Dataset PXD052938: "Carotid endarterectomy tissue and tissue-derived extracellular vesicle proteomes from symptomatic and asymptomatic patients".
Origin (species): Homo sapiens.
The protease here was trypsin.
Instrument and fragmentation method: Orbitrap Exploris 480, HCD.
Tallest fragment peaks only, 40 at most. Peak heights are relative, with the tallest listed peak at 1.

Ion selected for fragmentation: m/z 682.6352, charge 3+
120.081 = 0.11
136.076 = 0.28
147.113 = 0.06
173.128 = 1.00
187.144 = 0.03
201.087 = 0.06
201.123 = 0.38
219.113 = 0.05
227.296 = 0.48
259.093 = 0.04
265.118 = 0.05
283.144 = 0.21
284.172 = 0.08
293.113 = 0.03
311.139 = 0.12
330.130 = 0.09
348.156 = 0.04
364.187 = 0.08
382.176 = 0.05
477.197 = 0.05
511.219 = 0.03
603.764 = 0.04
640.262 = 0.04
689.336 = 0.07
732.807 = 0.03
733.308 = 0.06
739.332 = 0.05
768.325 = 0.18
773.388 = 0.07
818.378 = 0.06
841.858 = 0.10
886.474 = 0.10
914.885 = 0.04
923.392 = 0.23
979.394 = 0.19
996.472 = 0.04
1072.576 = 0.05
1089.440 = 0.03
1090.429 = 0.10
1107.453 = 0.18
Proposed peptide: TVYFAEEVQ(deam)C(cam)EGNSFHK (55%) / TVYFAEEVQC(cam)EGN(deam)SFHK (25%)
The fragments leave the site open.
Source protein: Cysteine and glycine-rich protein 1 (CSRP1, P21291); Position in protein: 16-32
Peak annotations (top candidate):
147.113: y1
284.172: y2
689.336: y6
818.378: y7
1107.453: y9
603.764: y10^2
732.807: y12^2
768.325: y13^2
841.858: y14^2
923.392: y15^2
201.123: b2
364.187: b3
1089.440: y9-18
1090.429: y9-17
914.885: y15-17^2
173.128: a2
201.087: int AE
219.113: int FA
259.093: int EE
283.144: int YF-28
311.139: int YF
330.130: int AEE
348.156: int FAE
382.176: int YFA
477.197: int FAEE
511.219: int YFAE
120.081: immonium F
136.076: immonium Y
733.308: y12^2 M+1